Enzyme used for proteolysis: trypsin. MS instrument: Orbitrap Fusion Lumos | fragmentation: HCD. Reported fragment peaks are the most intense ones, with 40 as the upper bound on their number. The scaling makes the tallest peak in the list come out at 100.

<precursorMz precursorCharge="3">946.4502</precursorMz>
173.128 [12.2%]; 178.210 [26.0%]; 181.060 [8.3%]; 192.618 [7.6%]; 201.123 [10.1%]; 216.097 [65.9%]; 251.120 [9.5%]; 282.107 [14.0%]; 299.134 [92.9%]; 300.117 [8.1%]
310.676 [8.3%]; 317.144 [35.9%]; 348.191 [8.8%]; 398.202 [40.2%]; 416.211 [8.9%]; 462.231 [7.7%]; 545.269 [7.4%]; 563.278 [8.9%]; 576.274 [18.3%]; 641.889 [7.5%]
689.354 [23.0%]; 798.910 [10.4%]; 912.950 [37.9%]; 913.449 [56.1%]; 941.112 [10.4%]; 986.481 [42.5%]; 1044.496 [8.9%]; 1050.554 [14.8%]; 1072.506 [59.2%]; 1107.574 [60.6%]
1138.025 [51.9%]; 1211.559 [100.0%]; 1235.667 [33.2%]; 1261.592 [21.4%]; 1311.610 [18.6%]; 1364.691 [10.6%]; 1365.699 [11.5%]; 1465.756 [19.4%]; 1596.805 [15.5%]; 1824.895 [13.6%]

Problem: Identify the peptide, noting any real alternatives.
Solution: SQTVFMGDFPMMTEKGTFIINGTER (0.99)

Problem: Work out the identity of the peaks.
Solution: [(462.231, "y4"), (576.274, "y5"), (689.354, "y6"), (1050.554, "y9"), (1107.574, "y10"), (1235.667, "y11"), (1465.756, "y13"), (1596.805, "y14"), (798.910, "y14^2+"), (1824.895, "y16"), (912.950, "y16^2+"), (986.481, "y17^2+"), (1072.506, "y19^2+"), (1138.025, "y20^2+"), (1211.559, "y21^2+"), (1311.610, "y23^2+"), (216.097, "b2"), (317.144, "b3"), (416.211, "b4"), (563.278, "b5"), (299.134, "b3-18"), (300.117, "b3-17"), (398.202, "b4-18"), (545.269, "b5-18"), (173.128, "internal TV-28"), (201.123, "internal TV"), (348.191, "internal TVF"), (913.449, "y16^2+ M+1")]